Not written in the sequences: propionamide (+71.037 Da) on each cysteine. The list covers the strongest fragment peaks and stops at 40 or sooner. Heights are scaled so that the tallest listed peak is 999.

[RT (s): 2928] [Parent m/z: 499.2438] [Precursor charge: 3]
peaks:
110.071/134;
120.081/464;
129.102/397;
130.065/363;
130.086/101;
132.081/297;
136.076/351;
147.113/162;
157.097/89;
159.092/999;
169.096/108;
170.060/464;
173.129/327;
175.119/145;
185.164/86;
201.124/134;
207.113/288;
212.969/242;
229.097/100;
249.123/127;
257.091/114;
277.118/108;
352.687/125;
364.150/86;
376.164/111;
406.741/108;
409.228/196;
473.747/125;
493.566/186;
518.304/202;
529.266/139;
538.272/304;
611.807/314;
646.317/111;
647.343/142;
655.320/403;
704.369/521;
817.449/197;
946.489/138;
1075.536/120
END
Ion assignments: 147.113 (y1); 518.304 (y4); 647.343 (y5); 704.369 (y6); 352.687 (y6²⁺); 817.449 (y7); 409.228 (y7²⁺); 946.489 (y8); 473.747 (y8²⁺); 1075.536 (y9); 538.272 (y9²⁺); 611.807 (y10²⁺); 655.320 (y11²⁺); 129.102 (y1-H2O); 130.086 (y1-NH3); 529.266 (y9-H2O²⁺); 646.317 (y11-H2O²⁺); 493.566 (precursor-NH3³⁺); 249.123 (internal-FE-CO); 277.118 (internal-FE); 364.150 (internal-SFE); 120.081 (imm. F); 159.092 (imm. W)
ID: WSFEELGEQSRK
Certainty: very strong, 99%
Error: -0.5 ppm
Matched intensity: 62%
Bonds covered: 9 of 11
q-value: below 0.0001
From protein: medium-chain acyl-CoA ligase (ACSM5, E1BHV3)
Protein positions: 90-101
Protein's organism: Bos taurus
Measured neutral mass: 1494.710 Da
Residues the ladder does not order: Q9-R11

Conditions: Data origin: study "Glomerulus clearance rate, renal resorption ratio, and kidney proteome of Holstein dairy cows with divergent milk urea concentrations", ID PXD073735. Sample organism: Bos taurus. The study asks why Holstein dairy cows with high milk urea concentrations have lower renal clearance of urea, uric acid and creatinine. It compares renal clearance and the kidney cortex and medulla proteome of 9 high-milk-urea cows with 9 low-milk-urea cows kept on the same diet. The sample: strain: German Holstein; material: kidney cortex and medulla; medium: total mixed ration, 15% crude protein. Peptides were generated by digestion with trypsin. Mass spectrometer used: Q Exactive HF.